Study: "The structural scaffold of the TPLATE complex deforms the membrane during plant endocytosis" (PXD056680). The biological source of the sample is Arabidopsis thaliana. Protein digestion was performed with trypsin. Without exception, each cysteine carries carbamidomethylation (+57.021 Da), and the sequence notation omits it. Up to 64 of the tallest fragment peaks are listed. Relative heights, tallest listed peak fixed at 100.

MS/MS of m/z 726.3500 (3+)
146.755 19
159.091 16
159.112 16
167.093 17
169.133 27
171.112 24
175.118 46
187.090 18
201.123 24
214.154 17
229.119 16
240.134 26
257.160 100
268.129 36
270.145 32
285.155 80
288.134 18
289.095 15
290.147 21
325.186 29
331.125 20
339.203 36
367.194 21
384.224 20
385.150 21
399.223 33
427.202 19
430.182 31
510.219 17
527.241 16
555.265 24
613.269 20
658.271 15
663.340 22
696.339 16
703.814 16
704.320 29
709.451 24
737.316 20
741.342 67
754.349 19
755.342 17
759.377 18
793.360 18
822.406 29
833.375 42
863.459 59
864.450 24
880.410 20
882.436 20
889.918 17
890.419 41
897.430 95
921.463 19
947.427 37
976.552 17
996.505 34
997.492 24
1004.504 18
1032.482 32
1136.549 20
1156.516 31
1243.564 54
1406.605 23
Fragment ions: 175.118 [y1 +R]; 290.147 [y2 +D]; 427.202 [y3 +H]; 555.265 [y4 +Q]; 741.342 [y5 +W]; 897.430 [y7 +GV]; 996.505 [y8 +V]; 1156.516 [y9 +C]; 1243.564 [y10 +S]; 1406.605 [y11 +Y]; 703.814 [y11++]; 754.349 [y12++ +T]; 833.375 [y14++ +GT]; 889.918 [y15++ +L]; 947.427 [y16++ +D]; 1032.482 [y18++ +GI]; 171.112 [b2 +IG]; 399.223 [b4 +ID]; 822.406 [y6-H2O]; 880.410 [y7-NH3]; 613.269 [y10-H2O++]; 159.091 [imm(W)]
Peptide call: IGIDLGTTYSCVGVWQHDR, almost certain
Calculated mass: 2176.0371 Da | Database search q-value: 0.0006 | Precursor neutral mass: 2176.028 Da